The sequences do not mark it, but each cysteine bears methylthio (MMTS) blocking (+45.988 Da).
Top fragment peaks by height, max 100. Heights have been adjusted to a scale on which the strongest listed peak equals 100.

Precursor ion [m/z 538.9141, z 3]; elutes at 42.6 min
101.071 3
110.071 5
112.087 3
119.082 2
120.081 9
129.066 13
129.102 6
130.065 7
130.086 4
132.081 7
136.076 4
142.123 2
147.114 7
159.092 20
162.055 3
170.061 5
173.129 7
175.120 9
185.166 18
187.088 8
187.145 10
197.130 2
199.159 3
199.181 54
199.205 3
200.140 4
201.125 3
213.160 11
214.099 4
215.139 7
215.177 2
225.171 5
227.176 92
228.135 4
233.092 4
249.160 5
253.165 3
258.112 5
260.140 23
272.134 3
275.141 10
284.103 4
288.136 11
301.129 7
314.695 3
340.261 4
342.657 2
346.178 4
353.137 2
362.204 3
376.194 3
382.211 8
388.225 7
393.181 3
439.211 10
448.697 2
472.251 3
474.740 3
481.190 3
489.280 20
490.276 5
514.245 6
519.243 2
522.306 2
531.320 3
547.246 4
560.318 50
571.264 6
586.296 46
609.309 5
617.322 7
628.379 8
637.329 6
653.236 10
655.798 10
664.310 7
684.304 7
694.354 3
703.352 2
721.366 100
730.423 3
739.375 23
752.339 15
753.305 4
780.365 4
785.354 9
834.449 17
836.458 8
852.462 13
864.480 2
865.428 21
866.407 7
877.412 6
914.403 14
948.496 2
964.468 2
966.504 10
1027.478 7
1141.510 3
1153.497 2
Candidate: TWWNIETHENER 99%
Calculated mass: 1613.7223 Da | Explained intensity: 16% | Bonds covered: 8 of 11 | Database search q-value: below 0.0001 | Neutral mass: 1613.720 Da
Peaks accounted for:
175.120	y1 +R
547.246	y4 +ENE
684.304	y5 +H
342.657	y5(2+)
785.354	y6 +T
393.181	y6(2+)
914.403	y7 +E
1027.478	y8 +I
514.245	y8(2+)
1141.510	y9 +N
571.264	y9(2+)
664.310	y10(2+) +W
288.136	b2 +TW
448.697	y7-H2O(2+)
655.798	y10-NH3(2+)
260.140	a2
110.071	H immonium
112.087	R-NH3 immonium
159.092	W immonium

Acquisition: Organism: Saccharomyces cerevisiae. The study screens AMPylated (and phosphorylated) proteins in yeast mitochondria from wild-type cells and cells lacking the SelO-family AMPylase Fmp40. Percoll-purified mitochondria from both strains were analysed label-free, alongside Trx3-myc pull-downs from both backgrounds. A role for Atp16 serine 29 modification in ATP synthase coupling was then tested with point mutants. Experimental condition: material: mitochondria; method: Orbitrap Exploris 480, DDA positive mode. The enzyme used for digestion was trypsin.